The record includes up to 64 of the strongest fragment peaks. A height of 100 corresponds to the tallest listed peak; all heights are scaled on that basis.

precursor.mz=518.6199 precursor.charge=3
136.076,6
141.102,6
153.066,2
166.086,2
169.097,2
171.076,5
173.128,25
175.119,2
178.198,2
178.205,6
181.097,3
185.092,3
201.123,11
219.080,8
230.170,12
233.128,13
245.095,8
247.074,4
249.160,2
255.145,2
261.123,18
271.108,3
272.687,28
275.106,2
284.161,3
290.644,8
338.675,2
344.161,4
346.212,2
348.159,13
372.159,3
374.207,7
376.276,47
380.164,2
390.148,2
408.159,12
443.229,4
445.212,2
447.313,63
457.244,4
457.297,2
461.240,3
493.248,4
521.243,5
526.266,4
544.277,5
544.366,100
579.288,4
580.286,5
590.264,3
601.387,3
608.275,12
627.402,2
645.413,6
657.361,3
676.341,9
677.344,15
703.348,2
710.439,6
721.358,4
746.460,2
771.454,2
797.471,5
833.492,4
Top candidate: TVM(ox)PYISTTPAK(tmt) 0.99
Modifications: oxidation on M3 and a TMT 6/10/11-plex tag on K12; Calculated monoisotopic mass: 1552.8374 Da; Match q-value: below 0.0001; Protein's organism: Mus musculus; Stretches of unproven order: T1-V2
Fragment matches:
136.076,6 <imm. Y>
141.102,6 <int(PA-CO)>
153.066,2 <n/a>
166.086,2 <n/a>
169.097,2 <int(PA)>
171.076,5 <n/a>
173.128,25 <a2>
175.119,2 <n/a>
178.198,2 <n/a>
178.205,6 <n/a>
181.097,3 <n/a>
185.092,3 <n/a>
201.123,11 <b2>
219.080,8 <n/a>
230.170,12 <cleaved tag>
233.128,13 <int(PY-CO)>
245.095,8 <int(M(ox)P)>
247.074,4 <n/a>
249.160,2 <n/a>
255.145,2 <n/a>
261.123,18 <int(PY)>
271.108,3 <n/a>
272.687,28 <y3^2>
275.106,2 <n/a>
284.161,3 <b3-CH4SO>
290.644,8 <n/a>
338.675,2 <n/a>
344.161,4 <int(VM(ox)P)>
346.212,2 <n/a>
348.159,13 <b3>
372.159,3 <n/a>
374.207,7 <int(PYI)>
376.276,47 <y1>
380.164,2 <n/a>
390.148,2 <n/a>
408.159,12 <int(M(ox)PY)>
443.229,4 <n/a>
445.212,2 <b4>
447.313,63 <y2>
457.244,4 <n/a>
457.297,2 <n/a>
461.240,3 <int(PYIS)>
493.248,4 <n/a>
521.243,5 <int(M(ox)PYI)>
526.266,4 <n/a>
544.277,5 <b5-CH4SO>
544.366,100 <y3>
579.288,4 <n/a>
580.286,5 <n/a>
590.264,3 <b5-H2O>
601.387,3 <n/a>
608.275,12 <b5>
627.402,2 <y4-H2O>
645.413,6 <y4>
657.361,3 <b6-CH4SO>
676.341,9 <n/a>
677.344,15 <n/a>
703.348,2 <b6-H2O>
710.439,6 <n/a>
721.358,4 <b6>
746.460,2 <y5>
771.454,2 <n/a>
797.471,5 <n/a>
833.492,4 <y6>

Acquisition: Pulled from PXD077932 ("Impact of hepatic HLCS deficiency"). Biological source: Mus musculus. Conditions of this sample: run type: fraction series; material: liver; genotype: Hlcs floxed; time: 24 h fasted; tmt mix: eGFP-injected control and iCre-injected Hlcs liver knockout; fraction: 17. Proteins were cut into peptides with trypsin. Run on Orbitrap Fusion Lumos, fragmented with HCD.